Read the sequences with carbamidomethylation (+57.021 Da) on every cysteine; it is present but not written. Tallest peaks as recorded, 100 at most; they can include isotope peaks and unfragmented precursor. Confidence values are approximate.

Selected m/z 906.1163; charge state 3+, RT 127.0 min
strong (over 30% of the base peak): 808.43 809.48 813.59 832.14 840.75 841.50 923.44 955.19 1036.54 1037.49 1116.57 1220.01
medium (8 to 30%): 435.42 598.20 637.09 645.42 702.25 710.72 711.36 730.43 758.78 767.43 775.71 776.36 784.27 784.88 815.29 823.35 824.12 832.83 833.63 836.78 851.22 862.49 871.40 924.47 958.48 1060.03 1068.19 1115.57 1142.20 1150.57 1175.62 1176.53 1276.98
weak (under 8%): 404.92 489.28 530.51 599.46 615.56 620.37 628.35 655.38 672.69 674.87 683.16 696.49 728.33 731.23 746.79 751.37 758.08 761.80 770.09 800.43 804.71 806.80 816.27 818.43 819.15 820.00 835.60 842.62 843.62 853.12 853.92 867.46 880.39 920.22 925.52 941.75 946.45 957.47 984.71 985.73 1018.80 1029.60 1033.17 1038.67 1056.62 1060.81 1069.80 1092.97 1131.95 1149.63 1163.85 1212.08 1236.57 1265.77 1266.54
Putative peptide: DANGNSNQRAFNMFILDPIYRIF
Confidence in the match: very strong, 99%
Other candidates: nothing close
PTMs: none | Molecular formula: C122H182N34O35S | Mass error: +1.6 ppm | Bond coverage: 15 of 22 | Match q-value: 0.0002 | From protein: Elongation factor 2 (eft201, O14460) | Protein's organism: Schizosaccharomyces pombe | Order not shown by the fragments: D1-A2, N3-Q8, A10-F11
Labelled peaks: [(435.42, "y3"), (598.20, "y4"), (645.42, "b12(2+)"), (710.72, "b13(2+)"), (711.36, "y5"), (784.27, "b14(2+) or b8-NH3"), (808.43, "y6"), (809.48, "y6+i"), (813.59, "b21(3+)"), (832.14, "b15-H2O(2+)"), (840.75, "b15(2+)"), (851.22, "b22(3+)"), (880.39, "y14(2+)"), (923.44, "y7"), (924.47, "y7+i"), (955.19, "b17(2+)"), (957.47, "b9"), (958.48, "y15(2+)"), (1036.54, "y8"), (1060.03, "b19(2+)"), (1149.63, "y9"), (1175.62, "b11"), (1220.01, "b21(2+)"), (1265.77, "y21(2+)")]

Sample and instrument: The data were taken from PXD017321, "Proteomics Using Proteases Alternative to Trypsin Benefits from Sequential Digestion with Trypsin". Organism: Schizosaccharomyces pombe OY26. Sample conditions: strain: oy26; material: whole cell lysate; extract: in-gel digest with AspN. Peptides were produced with Asp-N as the protease. Fragmentation was carried out by CID, with LTQ Orbitrap Elite as the instrument. Fragment m/z values are accurate only to about 0.5.